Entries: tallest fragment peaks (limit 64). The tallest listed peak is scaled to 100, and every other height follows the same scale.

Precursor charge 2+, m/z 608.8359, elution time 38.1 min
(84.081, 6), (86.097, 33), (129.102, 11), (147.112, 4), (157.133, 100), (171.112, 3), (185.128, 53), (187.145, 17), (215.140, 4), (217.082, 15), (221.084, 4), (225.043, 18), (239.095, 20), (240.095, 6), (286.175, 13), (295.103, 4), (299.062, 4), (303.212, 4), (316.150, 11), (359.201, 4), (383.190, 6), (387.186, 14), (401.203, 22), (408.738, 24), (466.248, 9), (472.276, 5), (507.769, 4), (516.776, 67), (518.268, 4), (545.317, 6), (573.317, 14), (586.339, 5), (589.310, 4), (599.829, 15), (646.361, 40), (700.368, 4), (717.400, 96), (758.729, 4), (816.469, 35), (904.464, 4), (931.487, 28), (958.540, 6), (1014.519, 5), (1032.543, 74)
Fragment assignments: {"a2": 157.133, "y6": 717.400, "y9": 1032.543, "y9++": 516.776, "b2": 185.128, "y5": 646.361, "y7": 816.469, "L/I immonium": 86.097, "y8": 931.487, "y7++": 408.738, "b4": 401.203, "internal-IT-CO": 187.145, "internal-TD": 217.082, "parent-H2O++": 599.829, "y10++": 573.317, "internal-TDVA": 387.186, "b3": 286.175, "internal-TDV": 316.150, "y1-H2O": 129.102, "y8++": 466.248, "y4": 545.317, "K-NH3 immonium": 84.081, "b4-H2O": 383.190, "internal-IT": 215.140, "y6++": 359.201, "y6-NH3": 700.368, "y1": 147.112, "y9-H2O++": 507.769, "y2": 303.212, "internal-VA": 171.112}
Ranked matches: {"AITDVATNQRK": "99%"}
Share of listed intensity explained: 89%; Observed mass: 1215.657 Da

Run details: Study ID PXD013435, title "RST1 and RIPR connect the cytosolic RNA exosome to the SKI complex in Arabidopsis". Origin (species): Arabidopsis thaliana. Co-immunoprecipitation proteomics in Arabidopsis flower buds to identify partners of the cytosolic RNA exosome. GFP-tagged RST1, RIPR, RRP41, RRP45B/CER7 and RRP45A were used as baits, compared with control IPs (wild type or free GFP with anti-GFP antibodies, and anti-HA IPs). Recorded for this sample: strain: Col-0; material: flower buds. The peptides come from proteins digested with trypsin. The instrument was Q Exactive.